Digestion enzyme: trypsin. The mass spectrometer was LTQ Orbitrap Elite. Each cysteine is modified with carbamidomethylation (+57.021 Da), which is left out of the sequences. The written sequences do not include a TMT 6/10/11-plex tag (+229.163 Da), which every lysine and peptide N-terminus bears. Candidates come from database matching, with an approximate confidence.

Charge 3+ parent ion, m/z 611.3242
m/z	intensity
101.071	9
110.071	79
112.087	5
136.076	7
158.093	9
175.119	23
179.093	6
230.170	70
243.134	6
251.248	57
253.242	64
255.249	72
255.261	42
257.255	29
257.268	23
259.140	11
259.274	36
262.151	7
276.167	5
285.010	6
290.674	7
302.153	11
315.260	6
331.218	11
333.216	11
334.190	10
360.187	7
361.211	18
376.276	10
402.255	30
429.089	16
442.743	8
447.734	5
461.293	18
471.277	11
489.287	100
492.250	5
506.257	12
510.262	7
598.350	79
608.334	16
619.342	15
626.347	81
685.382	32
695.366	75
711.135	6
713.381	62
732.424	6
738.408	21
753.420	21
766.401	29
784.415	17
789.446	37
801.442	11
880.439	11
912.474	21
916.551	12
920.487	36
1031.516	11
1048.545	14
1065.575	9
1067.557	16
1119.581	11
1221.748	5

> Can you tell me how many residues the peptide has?
It contains 15 residues.

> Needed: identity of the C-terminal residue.
The residue is arginine (R).

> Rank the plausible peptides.
TASHSAQMGLIETTR
ID confidence: 0.99
Other candidates: nothing close

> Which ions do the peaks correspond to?
immonium Q 101.07 | immonium H 110.07 | immonium R-17 112.09 | y1-17 158.09 | y1 175.12 | intact tag 230.17 | internal-IE 243.13 | y2-17 259.14 | y2 276.17 | internal-MGL 302.15 | b1 331.22 | y3-17 360.19 | b2 402.26 | b7-18^2+ 447.73 | a3 461.29 | b3-18 471.28 | b3 489.29 | y4 506.26 | a4 598.35 | b4-18 608.33 | y5 619.34 | b4 626.35 | a5 685.38 | b5-18 695.37 | b5 713.38 | y6 732.42 | b6-18 766.40 | b6 784.42 | y7 789.45 | b7 912.47 | y8 920.49 | y9-17 1031.52 | y9 1048.55 | y10 1119.58

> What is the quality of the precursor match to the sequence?
From the calculated m/z, 611.3226, an error of +2.6 ppm follows.